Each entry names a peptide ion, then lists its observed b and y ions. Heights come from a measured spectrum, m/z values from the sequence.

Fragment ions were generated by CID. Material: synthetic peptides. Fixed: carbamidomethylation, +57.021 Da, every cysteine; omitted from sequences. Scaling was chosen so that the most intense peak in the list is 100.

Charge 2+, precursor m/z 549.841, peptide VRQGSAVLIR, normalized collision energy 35
175.119 27 y1
256.177 19 b2
288.203 6 y2
349.701 2 b7++
384.235 14 b3
401.287 17 y3
406.243 7 b8++
422.256 2 y8++
441.257 2 b4
462.785 2 b9++
500.355 21 y4
528.289 4 b5
571.393 14 y5
599.326 9 b6
658.425 12 y6
698.394 44 b7
715.446 52 y7
811.478 72 b8
843.505 100 y8
924.562 70 b9

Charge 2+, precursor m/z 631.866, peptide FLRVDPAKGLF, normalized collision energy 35
261.160 5 b2
268.166 2 y5++
279.170 4 y2
336.192 5 y3
364.708 2 b6++
374.205 3 y7++
400.227 6 b7++
417.261 20 b3
423.740 2 y8++
464.287 35 y4
492.785 39 b9++
501.790 4 y9++
516.329 10 b4
535.324 55 y5
549.327 100 b10++
558.332 41 y10++
728.409 4 b6
747.404 5 y7
799.446 54 b7
846.472 3 y8
927.541 27 b8
984.562 5 b9
1002.573 2 y9
1097.647 4 b10

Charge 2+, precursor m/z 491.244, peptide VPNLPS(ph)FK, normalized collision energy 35
147.113 3 y1
197.128 11 b2
294.181 11 y2
311.171 3 b3
336.162 2 y5++
393.183 100 y6++
424.255 27 b4
441.710 4 y7++
461.180 19 y3
521.308 2 b5
558.232 20 y4
671.316 10 y5
688.307 9 b6
785.359 19 y6
835.375 4 b7
882.412 6 y7

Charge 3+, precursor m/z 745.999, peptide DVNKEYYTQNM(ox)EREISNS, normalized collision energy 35
307.125 3 y3
420.209 2 y4
457.241 2 b4
507.232 2 b8++
548.240 2 y9++
571.262 3 b9++
586.283 1 b5
612.270 3 y10++
628.283 4 b10++
662.794 6 y11++
701.801 4 b11++
705.353 21 y6
766.322 3 b12++
825.857 2 y13++
834.395 1 y7
844.373 6 b13++
890.378 1 y14++
908.894 21 b14++
912.410 5 b7
965.436 100 b15++
981.431 2 y8
1008.952 41 b16++
1011.447 3 y16++
1013.457 1 b8
1065.974 9 b17++
1095.474 2 y9
1141.516 2 b9